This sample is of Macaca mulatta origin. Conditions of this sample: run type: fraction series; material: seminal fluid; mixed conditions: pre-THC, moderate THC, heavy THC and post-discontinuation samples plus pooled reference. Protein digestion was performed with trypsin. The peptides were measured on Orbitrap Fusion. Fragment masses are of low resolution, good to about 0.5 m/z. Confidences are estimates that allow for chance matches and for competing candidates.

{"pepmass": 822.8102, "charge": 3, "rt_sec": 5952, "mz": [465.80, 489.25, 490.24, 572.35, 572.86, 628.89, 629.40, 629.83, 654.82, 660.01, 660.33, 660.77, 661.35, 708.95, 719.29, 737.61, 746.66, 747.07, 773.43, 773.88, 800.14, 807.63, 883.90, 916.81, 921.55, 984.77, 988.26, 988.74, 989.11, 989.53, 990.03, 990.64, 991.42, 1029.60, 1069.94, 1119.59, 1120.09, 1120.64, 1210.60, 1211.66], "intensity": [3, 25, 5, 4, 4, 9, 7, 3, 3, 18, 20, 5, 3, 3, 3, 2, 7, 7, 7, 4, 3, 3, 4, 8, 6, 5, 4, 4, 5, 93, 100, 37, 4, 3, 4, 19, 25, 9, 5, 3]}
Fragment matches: 465.80 [b5^2] | 489.25 [y4] | 490.24 [y4+i] | 572.35 [b7^2] | 628.89 [b8^2] | 660.33 [b11^3] | 708.95 [b9^2] | 719.29 [y9^2] | 921.55 [y5] | 990.03 [b11^2] | 1029.60 [b6] | 1120.09 [b13^2] | 1210.60 [y7] | 1211.66 [y7+i]
Best match: (tmtpro)-HLYVLVNLC(cam)EK(tmtpro)PYPL
Estimated probability: 0.99
Modified residues: a TMTpro tag on the N-terminus, carbamidomethylation on C9 and a TMTpro tag on K11 | Elemental formula: C104[13C]14H186N22[15N]4O28S | Backbone bonds with an ion: 8 of 14 | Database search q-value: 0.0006 | Observed mass: 2465.409 Da | Specificity: one end was not made by the enzyme | Residues the ladder does not order: H1-L5, P12-Y13, P14-L15